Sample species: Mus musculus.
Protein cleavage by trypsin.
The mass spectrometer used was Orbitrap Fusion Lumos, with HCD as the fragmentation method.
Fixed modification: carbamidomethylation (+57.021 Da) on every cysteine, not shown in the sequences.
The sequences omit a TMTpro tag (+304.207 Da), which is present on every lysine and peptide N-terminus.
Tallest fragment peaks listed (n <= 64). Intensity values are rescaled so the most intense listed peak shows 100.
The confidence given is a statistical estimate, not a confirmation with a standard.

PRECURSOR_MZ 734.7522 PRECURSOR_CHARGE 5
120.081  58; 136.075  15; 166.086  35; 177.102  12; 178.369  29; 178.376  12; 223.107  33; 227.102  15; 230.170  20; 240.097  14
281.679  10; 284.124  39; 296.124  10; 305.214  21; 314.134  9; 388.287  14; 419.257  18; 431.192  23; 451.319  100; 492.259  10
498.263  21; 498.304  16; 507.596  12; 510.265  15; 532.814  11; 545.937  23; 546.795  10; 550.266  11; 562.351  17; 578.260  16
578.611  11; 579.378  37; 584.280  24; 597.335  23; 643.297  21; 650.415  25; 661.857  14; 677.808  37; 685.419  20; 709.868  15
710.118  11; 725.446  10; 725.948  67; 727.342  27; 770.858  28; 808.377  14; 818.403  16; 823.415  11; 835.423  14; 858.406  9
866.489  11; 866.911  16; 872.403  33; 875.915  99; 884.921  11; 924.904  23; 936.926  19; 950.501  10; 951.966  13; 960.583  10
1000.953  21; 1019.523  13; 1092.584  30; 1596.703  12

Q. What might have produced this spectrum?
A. NPYRDS[Phospho]PASVSGQEQPGEFFPESEAQK
ID confidence: 0.99

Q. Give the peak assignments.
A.
- immonium F, 120.081
- immonium Y, 136.075
- PE internal, 227.102
- y_2-17^2, 281.679
- PGE internal, 284.124
- PES-18 internal, 296.124
- cleaved tag, 305.214
- PES internal, 314.134
- b_1, 419.257
- PGEF internal, 431.192
- y_1, 451.319
- b_2-18, 498.304
- b_6-98^2, 510.265
- y_7^2, 546.795
- y_2-17, 562.351
- PGEFF internal, 578.260
- y_2, 579.378
- b_8^2, 643.297
- y_3, 650.415
- b_9-18^2, 677.808
- b_10-18^2, 727.342
- b_11-18^2, 770.858
- b_12^2, 808.377
- b_13-98^2, 823.415
- y_12^2, 835.423
- y_5, 866.489
- b_13^2, 872.403
- b_14^2, 936.926
- b_5, 950.501
- b_15-98^2, 951.966
- b_15^2, 1000.953
- b_6-98, 1019.523
- y_7, 1092.584

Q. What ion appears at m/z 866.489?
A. m/z 866.489 is assigned as y_5, that is, the last 5 residues (SEAQK), charge 1+.